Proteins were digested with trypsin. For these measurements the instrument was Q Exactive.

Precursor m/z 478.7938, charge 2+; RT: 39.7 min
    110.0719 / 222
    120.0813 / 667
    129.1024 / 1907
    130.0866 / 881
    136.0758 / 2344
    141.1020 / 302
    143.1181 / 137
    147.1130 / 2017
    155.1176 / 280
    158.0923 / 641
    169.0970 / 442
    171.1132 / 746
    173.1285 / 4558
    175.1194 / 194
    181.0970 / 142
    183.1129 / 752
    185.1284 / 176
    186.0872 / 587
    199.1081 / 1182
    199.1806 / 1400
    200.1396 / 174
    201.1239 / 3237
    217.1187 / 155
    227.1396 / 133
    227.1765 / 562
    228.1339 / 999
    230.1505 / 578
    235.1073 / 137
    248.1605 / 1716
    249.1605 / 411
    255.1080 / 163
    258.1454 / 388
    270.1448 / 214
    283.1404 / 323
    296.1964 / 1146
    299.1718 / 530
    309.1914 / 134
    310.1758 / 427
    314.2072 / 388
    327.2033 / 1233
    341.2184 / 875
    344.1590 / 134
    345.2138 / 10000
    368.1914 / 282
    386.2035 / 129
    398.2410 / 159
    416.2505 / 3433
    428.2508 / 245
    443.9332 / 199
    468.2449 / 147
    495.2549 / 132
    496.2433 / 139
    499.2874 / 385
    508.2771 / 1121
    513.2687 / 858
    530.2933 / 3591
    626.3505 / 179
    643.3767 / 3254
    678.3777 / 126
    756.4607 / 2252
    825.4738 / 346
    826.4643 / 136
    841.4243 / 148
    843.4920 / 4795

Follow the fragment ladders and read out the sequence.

Precursor at m/z 478.7938 and 2+, hence neutral mass 955.573 Da.

y series | from C-terminus | start H2O + H+ (19.018):
y1 147.1130: +128.0952 = K
y2 248.1605: +101.0475 = T
y3 345.2138: +97.0533 = P
y4 416.2505: +71.0367 = A
y5 530.2933: +114.0428 = N
y6 643.3767: +113.0834 = L/I
y7 756.4607: +113.0840 = L/I
y8 843.4920: +87.0313 = S
From the last y ion up to MH+: 113.09 = L/I

Stepping through the b ions from the N-terminus, beginning from a proton (1.007):
b2 201.1239: +200.1166 = possibly L/I + S, or T + V
b3 314.2072: +113.0833 = L/I

Calculated mass 955.570 Da; matched peptide ISLINAPTK. The ladders do not distinguish L from I.

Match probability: 0.99
Peaks accounted for:
  345.2138 y3
  843.4920 y8
  173.1285 a2
  530.2933 y5
  416.2505 y4
  643.3767 y6
  201.1239 b2
  756.4607 y7
  147.1130 y1
  129.1024 y1-H2O
  248.1605 y2
  199.1806 int. LI-CO
  327.2033 y3-H2O
  199.1081 int. PT
  296.1964 b3-H2O
  228.1339 int. IN
  130.0866 y1-NH3
  341.2184 int. LIN
  513.2687 y5-NH3
  183.1129 b2-H2O
  171.1132 int. PT-CO
  158.0923 int. NA-CO
  186.0872 int. NA
  230.1505 y2-H2O
  227.1765 int. LI
  299.1718 int. INA
  169.0970 int. AP
  314.2072 b3
  283.1404 int. NAP
  141.1020 int. AP-CO
  428.2508 int. SLIN
  270.1448 int. APT
  626.3505 y6-NH3
  200.1396 int. IN-CO
  398.2410 y4-H2O
  181.0970 int. PT-H2O
  826.4643 y8-NH3